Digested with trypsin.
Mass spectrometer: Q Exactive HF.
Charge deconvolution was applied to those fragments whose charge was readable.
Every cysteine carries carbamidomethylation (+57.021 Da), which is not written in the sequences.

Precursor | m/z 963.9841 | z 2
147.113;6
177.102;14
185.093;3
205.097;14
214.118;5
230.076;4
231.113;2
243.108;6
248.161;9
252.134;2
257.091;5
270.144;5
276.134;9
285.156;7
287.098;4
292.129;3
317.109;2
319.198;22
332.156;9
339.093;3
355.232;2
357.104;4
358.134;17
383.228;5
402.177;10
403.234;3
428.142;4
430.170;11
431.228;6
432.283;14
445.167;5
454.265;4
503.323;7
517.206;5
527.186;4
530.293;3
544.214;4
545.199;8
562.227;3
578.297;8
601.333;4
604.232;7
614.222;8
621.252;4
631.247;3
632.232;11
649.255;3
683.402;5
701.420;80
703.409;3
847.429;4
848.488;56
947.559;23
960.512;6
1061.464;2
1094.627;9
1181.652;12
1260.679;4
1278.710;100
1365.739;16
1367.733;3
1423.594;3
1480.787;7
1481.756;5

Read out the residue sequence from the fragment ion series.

The precursor sits at m/z 963.9841 with charge 2+, so the neutral mass is 1925.954 Da.

y ions: C-terminus first, starting mass water plus a proton (19.018):
y1 147.113: +128.095 = K
y2 248.161: +101.048 = T
y3 319.198: +71.037 = A
y4 432.283: +113.085 = L/I
y5 503.323: +71.040 = A
y7 701.420: +198.097 = a gap that could be P + T
y8 848.488: +147.068 = F
y9 947.559: +99.071 = V
y10 1094.627: +147.068 = F
y11 1181.652: +87.025 = S
y12 1278.710: +97.058 = P
y13 1365.739: +87.029 = S
From the end of the y ladder to the whole peptide (MH+): 561.22 = residues left unassigned

Start at 1.007 (a proton) and follow the b series from the N-terminus:
b2 205.097: +204.090 = a gap that could be F + G
b3 276.134: +71.037 = A
b 562.227: +286.093 = residues left unassigned
b 649.255: +87.028 = S

What the steps support is {204.090}A{286.093}SPSFVF{198.097}ALATK; they leave the rest open. Any L could be I.

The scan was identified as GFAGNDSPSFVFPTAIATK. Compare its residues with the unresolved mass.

204.090: GF, 204.090 by calculation
286.093: GND, 286.091 by calculation
198.097: PT, 198.100 by calculation
The whole peptide comes to 1925.952 Da, against 1925.954 measured.

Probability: 99%
Fragment ions:
- y1, 147.113
- a2, 177.102
- internal SP, 185.093
- b2, 205.097
- internal ND, 230.076
- internal AGN, 243.108
- y2, 248.161
- internal PTA-H2O, 252.134
- internal PTA, 270.144
- b3, 276.134
- internal GND, 287.098
- internal NDS, 317.109
- y3, 319.198
- internal AGND, 358.134
- internal PTAI, 383.228
- b5-NH3, 430.170
- internal PSFV, 431.228
- y4, 432.283
- internal PTAIA, 454.265
- y5, 503.323
- b6-H2O, 544.214
- b6-NH3, 545.199
- b6, 562.227
- internal PSFVF, 578.297
- b7-H2O, 631.247
- b7-NH3, 632.232
- b7, 649.255
- y7-H2O, 683.402
- y7, 701.420
- y8, 848.488
- y9, 947.559
- b11-H2O, 1061.464
- y10, 1094.627
- y11, 1181.652
- y12, 1278.710
- y13, 1365.739